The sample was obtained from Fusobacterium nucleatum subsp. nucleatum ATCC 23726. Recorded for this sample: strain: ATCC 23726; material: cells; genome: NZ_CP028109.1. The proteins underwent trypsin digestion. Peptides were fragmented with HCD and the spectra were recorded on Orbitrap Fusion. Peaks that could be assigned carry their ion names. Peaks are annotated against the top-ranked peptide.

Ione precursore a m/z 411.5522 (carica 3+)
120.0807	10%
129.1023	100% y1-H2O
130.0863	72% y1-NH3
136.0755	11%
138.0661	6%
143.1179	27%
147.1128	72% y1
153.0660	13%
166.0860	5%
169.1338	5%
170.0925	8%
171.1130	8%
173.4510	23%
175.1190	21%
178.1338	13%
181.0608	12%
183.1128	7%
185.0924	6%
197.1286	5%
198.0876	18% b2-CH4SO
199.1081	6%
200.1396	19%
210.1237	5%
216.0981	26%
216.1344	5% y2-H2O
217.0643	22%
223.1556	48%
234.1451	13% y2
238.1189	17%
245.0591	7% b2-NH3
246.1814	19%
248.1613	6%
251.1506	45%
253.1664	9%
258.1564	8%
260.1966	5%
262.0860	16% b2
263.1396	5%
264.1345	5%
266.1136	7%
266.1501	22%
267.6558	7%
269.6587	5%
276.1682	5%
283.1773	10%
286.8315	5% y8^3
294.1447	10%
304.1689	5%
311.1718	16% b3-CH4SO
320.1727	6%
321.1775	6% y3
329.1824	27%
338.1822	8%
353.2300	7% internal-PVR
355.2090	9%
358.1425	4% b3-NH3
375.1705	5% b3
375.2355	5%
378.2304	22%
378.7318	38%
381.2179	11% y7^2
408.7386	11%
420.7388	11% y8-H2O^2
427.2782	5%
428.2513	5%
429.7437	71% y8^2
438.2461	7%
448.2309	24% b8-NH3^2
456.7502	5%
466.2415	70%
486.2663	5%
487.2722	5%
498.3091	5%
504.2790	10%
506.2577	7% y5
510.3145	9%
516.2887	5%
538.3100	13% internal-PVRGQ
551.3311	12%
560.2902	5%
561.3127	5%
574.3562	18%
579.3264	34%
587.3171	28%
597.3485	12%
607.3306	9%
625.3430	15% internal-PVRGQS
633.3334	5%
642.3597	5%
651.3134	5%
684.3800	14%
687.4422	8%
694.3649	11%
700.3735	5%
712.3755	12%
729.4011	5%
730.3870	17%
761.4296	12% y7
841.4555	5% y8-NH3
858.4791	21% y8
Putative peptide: M[+15.9949]NLPVRGQSSK (secure, 99%)
Modified residues: oxidation on M1; Formula: C50H89N17O17S; Precursor error: +0.4 ppm; Share of listed intensity explained: 36%; Bonds covered: 7 of 10; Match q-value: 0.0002; Protein: Small ribosomal subunit protein uS13 (rpsM, Q8RE41); Location: 93-103; Protein's organism: Fusobacterium nucleatum; Measured neutral mass: 1231.635 Da; Residues the ladder does not order: M1-N2, V5-R6, G7-Q8